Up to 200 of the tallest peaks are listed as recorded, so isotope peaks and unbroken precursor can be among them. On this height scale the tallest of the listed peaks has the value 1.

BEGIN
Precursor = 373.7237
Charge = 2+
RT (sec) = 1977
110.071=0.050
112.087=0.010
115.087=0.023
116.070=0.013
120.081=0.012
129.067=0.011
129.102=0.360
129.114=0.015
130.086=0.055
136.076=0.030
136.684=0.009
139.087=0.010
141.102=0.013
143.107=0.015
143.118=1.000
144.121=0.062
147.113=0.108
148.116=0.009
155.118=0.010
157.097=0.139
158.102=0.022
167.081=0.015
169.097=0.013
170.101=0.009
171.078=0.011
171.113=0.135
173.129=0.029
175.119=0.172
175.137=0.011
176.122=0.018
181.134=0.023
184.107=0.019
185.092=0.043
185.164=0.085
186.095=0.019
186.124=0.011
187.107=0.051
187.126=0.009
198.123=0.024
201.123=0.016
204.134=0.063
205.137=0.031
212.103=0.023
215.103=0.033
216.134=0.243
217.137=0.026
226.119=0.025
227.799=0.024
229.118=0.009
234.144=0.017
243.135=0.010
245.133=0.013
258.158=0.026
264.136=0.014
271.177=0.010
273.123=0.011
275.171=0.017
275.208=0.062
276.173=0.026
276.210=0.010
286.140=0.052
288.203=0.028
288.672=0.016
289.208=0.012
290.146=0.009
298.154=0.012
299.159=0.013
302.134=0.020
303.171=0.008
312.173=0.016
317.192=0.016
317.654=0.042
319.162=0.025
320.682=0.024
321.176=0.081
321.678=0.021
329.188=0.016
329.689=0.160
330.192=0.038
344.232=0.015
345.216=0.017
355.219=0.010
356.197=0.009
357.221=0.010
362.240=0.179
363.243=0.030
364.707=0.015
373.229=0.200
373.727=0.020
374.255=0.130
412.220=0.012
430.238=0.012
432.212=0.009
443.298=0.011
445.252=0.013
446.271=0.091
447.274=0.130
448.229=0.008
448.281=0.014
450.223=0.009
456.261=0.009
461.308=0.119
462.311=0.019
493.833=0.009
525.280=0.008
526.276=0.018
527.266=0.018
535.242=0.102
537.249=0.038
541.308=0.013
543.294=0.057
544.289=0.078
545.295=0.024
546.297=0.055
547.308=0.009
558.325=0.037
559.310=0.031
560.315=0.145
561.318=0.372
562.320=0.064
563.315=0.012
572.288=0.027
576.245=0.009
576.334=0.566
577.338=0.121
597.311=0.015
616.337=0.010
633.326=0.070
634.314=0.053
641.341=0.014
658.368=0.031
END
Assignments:
147.113: y1+ +K
275.208: y2+ +K
362.240: y3+ +S
461.308: y4+ +V
576.334: y5+ +D
288.672: y5++
345.216: y6++ +I
171.113: b2+ +GI
286.140: b3+ +D
129.102: y1-H2O+
130.086: y1-NH3+
344.232: y3-H2O+
443.298: y4-H2O+
558.325: y5-H2O+
559.310: y5-NH3+
143.118: a2+
373.727: parent++
302.134: int(DVS)
144.121: a2+ isotope
148.116: y1+ isotope
276.210: y2+ isotope
363.243: y3+ isotope
462.311: y4+ isotope
577.338: y5+ isotope
Possible peptides:
1. GIDVSKK - 0.99
Mods: none
Chemical formula: C32H59N9O11
Theoretical neutral mass: 745.4334 Da
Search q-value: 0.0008
Measured neutral mass: 745.433 Da
Residues whose order the peaks leave open: none

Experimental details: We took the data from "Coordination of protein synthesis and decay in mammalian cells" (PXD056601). The biological material was derived from Mus musculus. enzyme=trypsin. Acquired on Orbitrap Exploris 480 with HCD.